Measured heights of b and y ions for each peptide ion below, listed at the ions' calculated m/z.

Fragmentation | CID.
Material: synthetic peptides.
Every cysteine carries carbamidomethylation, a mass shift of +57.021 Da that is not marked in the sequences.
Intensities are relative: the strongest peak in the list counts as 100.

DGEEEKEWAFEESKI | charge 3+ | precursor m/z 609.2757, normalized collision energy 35
260.197 2 y2
302.098 3 b3
347.229 3 y3
376.695 7 y6^2
412.213 1 y7^2
431.141 3 b4
476.271 6 y4
502.204 4 b8^2
505.253 3 y8^2
537.722 10 b9^2
560.183 9 b5
569.774 4 y9^2
633.822 2 y10^2
675.778 6 b11^2
688.278 4 b6
698.343 5 y11^2
740.299 7 b12^2
752.383 15 y6
762.864 6 y12^2
783.815 6 b13^2
817.321 3 b7
823.420 4 y7
827.386 4 y13^2
847.863 100 b14^2
855.896 1 y14^2
1003.400 3 b8
1074.438 6 b9
1221.506 2 b10

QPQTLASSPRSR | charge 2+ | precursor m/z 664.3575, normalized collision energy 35
533.786 67 b10^2
551.802 67 y10^2
577.302 100 b11^2
600.328 100 y11^2
760.406 33 y7

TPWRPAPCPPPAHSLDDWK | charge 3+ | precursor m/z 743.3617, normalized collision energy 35
333.192 20 y2
448.219 7 y3
450.714 1 y7^2
483.734 6 b8^2
532.261 5 b9^2
534.759 2 y9^2
541.288 3 b4
580.787 5 b10^2
583.285 8 y10^2
629.313 3 b11^2
631.812 33 y11^2
638.341 2 b5
664.832 2 b12^2
676.330 2 y5
709.378 8 b6
711.827 2 y12^2
733.362 5 b13^2
760.354 3 y13^2
763.362 3 y6
776.878 1 b14^2
795.872 1 y14^2
806.431 3 b7
833.420 5 b15^2
844.398 3 y15^2
890.933 16 b16^2
900.421 4 y7
922.449 3 y16^2
948.446 100 b17^2
966.461 28 b8
971.458 2 y8
1015.489 5 y17^2
1041.486 9 b18^2
1063.514 2 b9
1068.511 12 y9
1165.564 11 y10
1262.616 7 y11
1328.657 1 b12

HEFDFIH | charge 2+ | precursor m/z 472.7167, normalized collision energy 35
156.077 58 y1
267.109 36 b2
269.161 5 y2
414.177 19 b3
416.229 23 y3
529.204 25 b4
531.256 5 y4
676.273 19 b5
678.325 60 y5
789.357 100 b6
807.367 27 y6

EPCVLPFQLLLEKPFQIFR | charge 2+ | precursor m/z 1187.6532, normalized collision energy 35
435.271 2 y3
486.202 6 b4
599.286 19 b5
645.882 2 y10^2
696.339 4 b6
702.424 1 y11^2
710.398 4 y5
766.453 3 y12^2
784.431 2 b13^2
807.451 94 y6
832.958 2 b14^2
839.988 6 y13^2
843.407 2 b7
888.514 42 y14^2
906.492 2 b15^2
935.546 42 y7
945.056 20 y15^2
970.521 3 b16^2
971.466 6 b8
994.590 9 y16^2
1027.063 6 b17^2
1064.589 33 y8
1074.606 27 y17^2
1084.550 13 b9
1100.597 14 b18^2
1123.132 93 y18^2
1177.673 49 y9
1197.634 6 b10
1290.757 27 y10
1310.718 8 b11
1403.841 14 y11
1439.760 24 b12
1531.900 10 y12
1567.855 8 b13
1664.908 1 b14
1678.968 3 y13
1776.021 100 y14
1811.976 2 b15
1889.105 10 y15

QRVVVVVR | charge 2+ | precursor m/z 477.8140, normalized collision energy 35
175.119 63 y1
274.187 11 y2
285.167 22 b2
341.224 7 b6^2
373.256 30 y3
384.235 7 b3
413.785 22 y7^2
472.324 30 y4
483.304 4 b4
571.393 41 y5
582.372 30 b5
670.461 85 y6
681.441 74 b6
780.509 100 b7
826.562 7 y7

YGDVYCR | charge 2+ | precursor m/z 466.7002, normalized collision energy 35
175.119 3 y1
221.092 16 b2
335.150 15 y2
336.119 40 b3
435.187 25 b4
498.213 100 y3
597.281 31 y4
598.251 12 b5
712.308 46 y5
758.281 3 b6
769.330 27 y6

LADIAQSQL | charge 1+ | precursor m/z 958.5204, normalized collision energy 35
300.155 5 b3
347.193 5 y3
413.239 5 b4
475.251 15 y4
484.277 13 b5
546.288 22 y5
612.335 42 b6
659.372 6 y6
699.367 38 b7
774.399 8 y7
827.426 100 b8
845.436 4 y8

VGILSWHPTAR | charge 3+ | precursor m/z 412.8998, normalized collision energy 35
157.097 5 b2
222.632 2 y4^2
270.181 8 b3
291.161 5 y5^2
383.265 6 b4
384.201 12 y6^2
397.221 2 b7^2
427.717 48 y7^2
444.257 8 y4
445.748 2 b8^2
470.297 2 b5
484.259 100 y8^2
531.790 2 b10^2
540.801 30 y9^2
569.312 50 y10^2
581.315 3 y5

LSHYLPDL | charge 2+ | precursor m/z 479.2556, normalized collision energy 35
201.123 2 b2
247.129 9 y2
338.182 2 b3
344.182 91 y3
356.195 7 b6^2
413.708 59 b7^2
422.714 8 y7^2
457.266 34 y4
501.246 8 b4
614.330 100 b5
620.329 2 y5
711.382 12 b6
757.388 1 y6
826.409 47 b7
844.420 3 y7

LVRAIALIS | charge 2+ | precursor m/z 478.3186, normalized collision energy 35
219.134 7 y2
369.261 16 b3
403.255 3 y4
425.797 100 b8^2
553.382 4 b5
624.419 4 b6
737.503 47 b7
743.477 1 y7
850.587 4 b8

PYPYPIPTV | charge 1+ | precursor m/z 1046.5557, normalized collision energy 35
316.187 17 y3
358.176 12 b3
521.239 18 b4
526.324 39 y5
618.292 8 b5
689.387 2 y6
731.376 82 b6
786.440 100 y7
828.429 4 b7
929.477 13 b8
949.503 9 y8

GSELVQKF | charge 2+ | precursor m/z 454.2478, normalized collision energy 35
145.061 13 b2
166.086 61 y1
261.158 2 y4^2
274.103 48 b3
294.181 61 y2
371.708 29 b7^2
382.221 8 y6^2
387.187 63 b4
422.240 86 y3
425.737 2 y7^2
486.256 67 b5
521.308 100 y4
614.314 54 b6
634.392 60 y5
742.409 88 b7
763.435 13 y6